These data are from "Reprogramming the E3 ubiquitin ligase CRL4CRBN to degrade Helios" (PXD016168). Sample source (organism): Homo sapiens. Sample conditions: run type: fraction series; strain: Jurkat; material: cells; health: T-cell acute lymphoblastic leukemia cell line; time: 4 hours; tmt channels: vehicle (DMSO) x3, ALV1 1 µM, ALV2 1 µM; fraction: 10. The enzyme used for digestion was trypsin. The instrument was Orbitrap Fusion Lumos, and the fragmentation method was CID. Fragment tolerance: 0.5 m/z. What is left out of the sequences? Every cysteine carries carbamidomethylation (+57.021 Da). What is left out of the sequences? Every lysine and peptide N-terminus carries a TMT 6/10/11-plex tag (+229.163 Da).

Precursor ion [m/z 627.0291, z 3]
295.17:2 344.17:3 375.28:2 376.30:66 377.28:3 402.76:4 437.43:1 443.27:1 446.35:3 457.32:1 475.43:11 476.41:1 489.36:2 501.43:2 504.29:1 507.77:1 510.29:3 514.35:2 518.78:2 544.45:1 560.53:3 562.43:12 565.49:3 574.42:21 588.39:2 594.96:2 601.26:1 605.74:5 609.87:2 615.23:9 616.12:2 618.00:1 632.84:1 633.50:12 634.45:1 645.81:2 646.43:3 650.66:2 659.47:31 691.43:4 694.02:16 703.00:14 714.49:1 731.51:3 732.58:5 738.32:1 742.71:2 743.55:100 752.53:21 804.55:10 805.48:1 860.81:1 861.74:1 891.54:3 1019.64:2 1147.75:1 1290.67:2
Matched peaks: 743.55 b13-18^2 | 376.30 y1 | 659.47 b11^2 | 752.53 b13^2 | 574.42 b9^2 | 694.02 b12-18^2 | 703.00 b12^2 | 633.50 y4 | 562.43 y3 | 475.43 y2 | 804.55 b6 | 615.23 b10-18^2 | 732.58 y5 | 691.43 b5 | 402.76 b6^2 | 377.28 y1 isotope | 891.54 b7 | 560.53 b4 | 565.49 b9-18^2 | 510.29 b8^2 | 731.51 y12^2 | 446.35 b7^2 | 1019.64 b8 | 501.43 b8-18^2 | 476.41 y2 isotope | 634.45 y4 isotope | 805.48 b6 isotope
Proposed peptide: TSAAMLSQQVASVK
Est. probability: 99%
Chemical formula: C75[13C]8H145N19[15N]2O25S | Calculated mass: 1878.0650 Da | Mass error: +0.2 ppm | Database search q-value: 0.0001 | Measured neutral mass: 1878.065 Da